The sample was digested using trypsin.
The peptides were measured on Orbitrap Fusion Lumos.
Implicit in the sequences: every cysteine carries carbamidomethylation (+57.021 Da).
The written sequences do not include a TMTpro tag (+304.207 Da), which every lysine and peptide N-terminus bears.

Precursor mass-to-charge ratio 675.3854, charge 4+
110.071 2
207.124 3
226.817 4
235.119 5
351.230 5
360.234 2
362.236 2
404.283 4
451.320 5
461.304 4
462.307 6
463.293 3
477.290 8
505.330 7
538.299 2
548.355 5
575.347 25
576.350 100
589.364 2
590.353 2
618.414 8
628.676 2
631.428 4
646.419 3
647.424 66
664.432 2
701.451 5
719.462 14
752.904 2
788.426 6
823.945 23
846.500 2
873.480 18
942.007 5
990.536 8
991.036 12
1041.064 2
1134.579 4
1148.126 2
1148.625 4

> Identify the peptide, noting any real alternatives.
VTITPHVAAITRPAEAVEYISR, very strong, 99%

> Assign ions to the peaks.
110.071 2 imm. H
207.124 3 n/a
226.817 4 n/a
235.119 5 n/a
351.230 5 n/a
360.234 2 n/a
362.236 2 n/a
404.283 4 b1+
451.320 5 n/a
461.304 4 n/a
462.307 6 n/a
463.293 3 n/a
477.290 8 b6++
505.330 7 b2+
538.299 2 y4+
548.355 5 n/a
575.347 25 n/a
576.350 100 n/a
589.364 2 n/a
590.353 2 n/a
618.414 8 b3+
628.676 2 n/a
631.428 4 n/a
646.419 3 n/a
647.424 66 n/a
664.432 2 n/a
701.451 5 b4-H2O+
719.462 14 b4+
752.904 2 y13++
788.426 6 y14++
823.945 23 y15++
846.500 2 n/a
873.480 18 y16++
942.007 5 y17++
990.536 8 y18++
991.036 12 y18++ M+1
1041.064 2 y19++
1134.579 4 y10+
1148.126 2 y21++
1148.625 4 y21++ M+1

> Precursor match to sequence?
m/z calculated: 675.3857. Resulting error: -0.5 ppm.

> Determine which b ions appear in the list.
b1, b2, b3, b4 and b6.

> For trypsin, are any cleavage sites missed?
No site was missed.

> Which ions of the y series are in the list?
y4, y10, y13, y14, y15, y16, y17, y18, y19 and y21.